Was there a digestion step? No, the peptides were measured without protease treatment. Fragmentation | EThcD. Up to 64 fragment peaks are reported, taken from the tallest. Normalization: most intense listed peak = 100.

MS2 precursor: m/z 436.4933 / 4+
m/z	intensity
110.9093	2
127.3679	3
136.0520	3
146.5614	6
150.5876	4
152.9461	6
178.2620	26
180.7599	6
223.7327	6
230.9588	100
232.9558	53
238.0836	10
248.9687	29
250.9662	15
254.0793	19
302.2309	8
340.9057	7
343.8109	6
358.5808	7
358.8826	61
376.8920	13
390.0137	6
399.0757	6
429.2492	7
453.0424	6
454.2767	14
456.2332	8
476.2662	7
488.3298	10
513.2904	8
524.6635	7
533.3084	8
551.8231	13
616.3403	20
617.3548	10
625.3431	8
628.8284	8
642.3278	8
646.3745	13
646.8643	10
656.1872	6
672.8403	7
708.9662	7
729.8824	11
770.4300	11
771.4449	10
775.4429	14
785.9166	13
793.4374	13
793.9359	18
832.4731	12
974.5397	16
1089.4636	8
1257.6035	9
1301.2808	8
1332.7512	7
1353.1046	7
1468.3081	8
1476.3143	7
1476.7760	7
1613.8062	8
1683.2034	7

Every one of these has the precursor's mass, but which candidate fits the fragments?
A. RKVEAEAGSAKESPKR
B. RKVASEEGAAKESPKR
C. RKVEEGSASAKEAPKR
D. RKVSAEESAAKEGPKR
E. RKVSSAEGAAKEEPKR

E
Matched b, y, c and z ions stand at 7 for A, 7 for B, 5 for C, 7 for D and 16 for E.

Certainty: 99%
Labelled peaks: [(302.2309, "c2"), (429.2492, "y7++"), (454.2767, "b4-NH3"), (488.3298, "c4"), (513.2904, "z4"), (551.8231, "c11++"), (616.3403, "c12++"), (628.8284, "z12++"), (642.3278, "z5"), (729.8824, "y14++"), (770.4300, "z6"), (775.4429, "c7"), (785.9166, "z15++"), (793.4374, "c15++"), (793.9359, "y15++"), (832.4731, "c8"), (974.5397, "c10")]